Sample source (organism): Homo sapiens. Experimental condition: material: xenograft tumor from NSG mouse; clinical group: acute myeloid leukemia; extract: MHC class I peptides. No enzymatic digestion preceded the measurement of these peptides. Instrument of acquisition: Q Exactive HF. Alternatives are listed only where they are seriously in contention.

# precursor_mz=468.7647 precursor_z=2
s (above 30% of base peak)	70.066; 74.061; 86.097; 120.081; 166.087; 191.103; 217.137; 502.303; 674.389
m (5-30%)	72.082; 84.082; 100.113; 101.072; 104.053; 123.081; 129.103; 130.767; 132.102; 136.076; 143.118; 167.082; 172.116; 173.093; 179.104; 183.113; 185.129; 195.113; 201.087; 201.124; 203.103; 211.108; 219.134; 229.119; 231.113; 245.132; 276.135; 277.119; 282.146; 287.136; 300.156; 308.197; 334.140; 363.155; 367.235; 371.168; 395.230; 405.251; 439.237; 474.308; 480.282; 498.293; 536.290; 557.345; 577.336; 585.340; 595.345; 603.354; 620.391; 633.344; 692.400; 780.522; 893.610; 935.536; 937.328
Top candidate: MLPPPPLTA 99%
Mods: none
Error: -0.2 ppm
From protein: DNA ligase 1 (LIG1, P18858)
Position in protein: 393-401
Order not fixed by the main ion series: M1-L2, T8-A9
Annotated peaks:
mz,ion
191.10,y2
498.29,y5
595.35,y6
692.40,y7
245.13,b2
439.24,b4
536.29,b5
633.34,b6
173.09,y2-H2O
480.28,y5-H2O
577.34,y6-H2O
674.39,y7-H2O
217.14,a2
195.11,internal PP
308.20,internal LPP
405.25,internal LPPP
502.30,internal PPPPL
603.35,internal PPPPLT
70.07,imm P
74.06,imm T
86.10,imm L/I
104.05,imm M